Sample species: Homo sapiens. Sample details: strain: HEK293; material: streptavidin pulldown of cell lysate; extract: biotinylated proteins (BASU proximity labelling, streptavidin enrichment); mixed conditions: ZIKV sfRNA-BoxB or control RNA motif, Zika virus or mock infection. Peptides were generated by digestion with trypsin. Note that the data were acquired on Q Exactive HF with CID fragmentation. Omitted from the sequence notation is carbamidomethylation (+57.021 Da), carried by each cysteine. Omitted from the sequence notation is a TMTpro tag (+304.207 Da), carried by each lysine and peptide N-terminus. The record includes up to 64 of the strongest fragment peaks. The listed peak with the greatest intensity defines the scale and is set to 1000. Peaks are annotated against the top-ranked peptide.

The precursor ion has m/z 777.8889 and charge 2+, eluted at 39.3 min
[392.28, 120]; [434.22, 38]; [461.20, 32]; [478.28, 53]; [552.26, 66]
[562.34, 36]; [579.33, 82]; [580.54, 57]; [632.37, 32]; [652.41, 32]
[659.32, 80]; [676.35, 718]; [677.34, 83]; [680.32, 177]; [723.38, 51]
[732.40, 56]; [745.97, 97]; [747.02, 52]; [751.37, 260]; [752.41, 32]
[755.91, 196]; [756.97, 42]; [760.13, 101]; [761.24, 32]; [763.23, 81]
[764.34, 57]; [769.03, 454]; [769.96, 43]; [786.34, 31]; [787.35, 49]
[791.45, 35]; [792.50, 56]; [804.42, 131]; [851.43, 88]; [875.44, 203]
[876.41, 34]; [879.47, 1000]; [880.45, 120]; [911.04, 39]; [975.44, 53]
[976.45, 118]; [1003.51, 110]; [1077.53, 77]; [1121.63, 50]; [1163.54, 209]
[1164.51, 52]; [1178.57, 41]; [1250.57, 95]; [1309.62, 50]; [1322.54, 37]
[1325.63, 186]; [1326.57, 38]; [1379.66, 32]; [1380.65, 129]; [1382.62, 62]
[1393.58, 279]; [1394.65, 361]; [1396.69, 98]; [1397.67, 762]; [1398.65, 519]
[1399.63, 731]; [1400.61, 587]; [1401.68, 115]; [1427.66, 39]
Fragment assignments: 676.35 is y6, 804.42 is y7 +Q, 875.44 is y8 +A, 1003.51 is y9 +Q, 1163.54 is y10 +C, 552.26 is b2 +SC, 680.32 is b3 +Q, 751.37 is b4 +A, 976.45 is b6 +QP, 1077.53 is b7 +T, 1178.57 is b8 +T, 1309.62 is b9 +M, 1380.65 is b10 +A, 461.20 is y4-NH3, 659.32 is y6-NH3, 723.38 is a4, 677.34 is y6 13C
Matches:
#1 SCQAQPTTMAR [0.99]
Modified residues: only the fixed ones | Monoisotopic mass: 1553.7615 Da | Error: +1.1 ppm | Measured neutral mass: 1553.763 Da